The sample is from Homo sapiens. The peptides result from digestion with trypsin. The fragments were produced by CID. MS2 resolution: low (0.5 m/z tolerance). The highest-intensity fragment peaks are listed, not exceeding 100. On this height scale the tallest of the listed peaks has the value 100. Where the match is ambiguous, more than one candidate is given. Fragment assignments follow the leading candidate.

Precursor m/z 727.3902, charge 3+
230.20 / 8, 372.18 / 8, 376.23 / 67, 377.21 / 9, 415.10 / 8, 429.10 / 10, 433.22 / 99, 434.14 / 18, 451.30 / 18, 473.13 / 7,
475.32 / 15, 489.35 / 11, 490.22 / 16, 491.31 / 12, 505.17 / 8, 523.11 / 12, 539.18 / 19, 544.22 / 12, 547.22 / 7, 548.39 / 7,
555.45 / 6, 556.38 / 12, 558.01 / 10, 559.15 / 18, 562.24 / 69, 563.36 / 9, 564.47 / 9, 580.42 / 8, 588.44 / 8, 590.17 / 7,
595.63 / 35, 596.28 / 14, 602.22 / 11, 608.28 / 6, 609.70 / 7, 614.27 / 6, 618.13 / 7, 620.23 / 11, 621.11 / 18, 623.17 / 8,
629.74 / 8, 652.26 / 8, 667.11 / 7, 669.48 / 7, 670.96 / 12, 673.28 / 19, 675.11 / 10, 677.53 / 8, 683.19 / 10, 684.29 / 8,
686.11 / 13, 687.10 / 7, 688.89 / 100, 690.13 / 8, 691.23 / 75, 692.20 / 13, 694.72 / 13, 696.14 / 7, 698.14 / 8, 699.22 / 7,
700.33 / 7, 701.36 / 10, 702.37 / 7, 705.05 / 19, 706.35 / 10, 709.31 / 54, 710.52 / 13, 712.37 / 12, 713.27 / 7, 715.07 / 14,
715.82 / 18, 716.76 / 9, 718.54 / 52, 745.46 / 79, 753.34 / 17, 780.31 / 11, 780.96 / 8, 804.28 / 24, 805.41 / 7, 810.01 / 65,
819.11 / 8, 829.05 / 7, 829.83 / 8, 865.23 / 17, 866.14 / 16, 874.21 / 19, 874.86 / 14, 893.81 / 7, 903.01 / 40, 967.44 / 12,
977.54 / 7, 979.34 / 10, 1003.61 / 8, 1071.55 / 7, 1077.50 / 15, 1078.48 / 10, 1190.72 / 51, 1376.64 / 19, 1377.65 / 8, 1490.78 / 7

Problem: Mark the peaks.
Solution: y1 +K(tmt) = 376.23 | y2 +G = 433.22 | y3 +E = 562.24 | y4 +E = 691.23 | y5 +L = 804.28 | b3 +(tmt)-SEL = 559.15 | b7 = 1077.50 | b7 2+ = 539.18 | b8 +L = 1190.72 | b8 2+ = 595.63 | b9 +W = 1376.64 | b9 2+ = 688.89 | b10 2+ +L = 745.46 | b11 2+ +E = 810.01 | b12 2+ +E = 874.21 | b13 2+ +G = 903.01 | y3-H2O = 544.22 | y4-H2O = 673.28 | b13-H2O 2+ = 893.81 | y1 iso1 = 377.21 | y2 iso1 = 434.14 | y3 iso1 = 563.36 | y4 iso1 = 692.20 | y5 iso1 = 805.41 | b7 iso1 = 1078.48 | b9 iso1 = 1377.65

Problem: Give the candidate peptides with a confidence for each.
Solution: (tmt)-SELPYEELWLEEGK(tmt)
Confidence in the match: 99%